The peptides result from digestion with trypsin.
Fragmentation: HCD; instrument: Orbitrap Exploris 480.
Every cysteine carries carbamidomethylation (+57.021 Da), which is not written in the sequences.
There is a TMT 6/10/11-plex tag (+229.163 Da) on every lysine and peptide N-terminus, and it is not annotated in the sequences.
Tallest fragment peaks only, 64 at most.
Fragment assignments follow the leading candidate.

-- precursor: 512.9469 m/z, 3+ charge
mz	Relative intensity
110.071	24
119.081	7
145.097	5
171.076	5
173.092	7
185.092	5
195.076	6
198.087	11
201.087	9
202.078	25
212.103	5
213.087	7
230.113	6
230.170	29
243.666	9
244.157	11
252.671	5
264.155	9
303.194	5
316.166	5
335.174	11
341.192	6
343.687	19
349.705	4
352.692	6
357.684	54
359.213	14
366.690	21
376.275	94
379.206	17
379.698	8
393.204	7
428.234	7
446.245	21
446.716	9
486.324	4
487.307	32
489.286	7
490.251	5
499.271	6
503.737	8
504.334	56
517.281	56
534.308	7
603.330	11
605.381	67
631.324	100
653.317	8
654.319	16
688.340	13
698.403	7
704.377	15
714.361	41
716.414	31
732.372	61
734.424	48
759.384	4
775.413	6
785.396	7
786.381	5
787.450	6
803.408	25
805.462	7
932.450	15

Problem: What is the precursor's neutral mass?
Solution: A neutral mass of 1535.819 Da follows from (m/z − 1.00728) × 3.

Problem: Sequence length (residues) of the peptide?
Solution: Residues: 10.

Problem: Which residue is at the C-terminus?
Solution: K = lysine.

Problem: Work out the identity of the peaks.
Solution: y1 = 376.28 | y2 = 504.33 | y2++ = 252.67 | y3 = 605.38 | y3++ = 303.19 | y4 = 734.42 | y5 = 805.46 | b1 = 359.21 | b2 = 446.25 | b3 = 517.28 | b4 = 631.32 | b5 = 732.37 | b6 = 803.41 | b7 = 932.45 | y2-H2O = 486.32 | y2-NH3 = 487.31 | y2-NH3++ = 244.16 | y4-H2O = 716.41 | y5-H2O = 787.45 | b2-H2O = 428.23 | b3-H2O = 499.27 | b5-H2O = 714.36 | b6-H2O = 785.40 | b6-NH3 = 786.38 | a3 = 489.29 | a4 = 603.33 | a5 = 704.38 | a6 = 775.41 | internal TA-CO = 145.10 | internal TA = 173.09 | internal AE = 201.09 | internal TQ-H2O = 212.10 | internal TQ = 230.11 | intact tag = 230.17

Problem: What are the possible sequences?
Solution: ESANTAETQK (0.99)

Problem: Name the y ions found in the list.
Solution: y1, y2, y3, y4 and y5.

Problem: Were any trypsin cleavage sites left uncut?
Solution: None present.

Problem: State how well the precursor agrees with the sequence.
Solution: -0.5 ppm, based on a calculated m/z of 512.9472.

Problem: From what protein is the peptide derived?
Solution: Uncharacterized protein (EU348_10955, A0A411DMX6, Chryseobacterium indologenes), residues 11 to 20.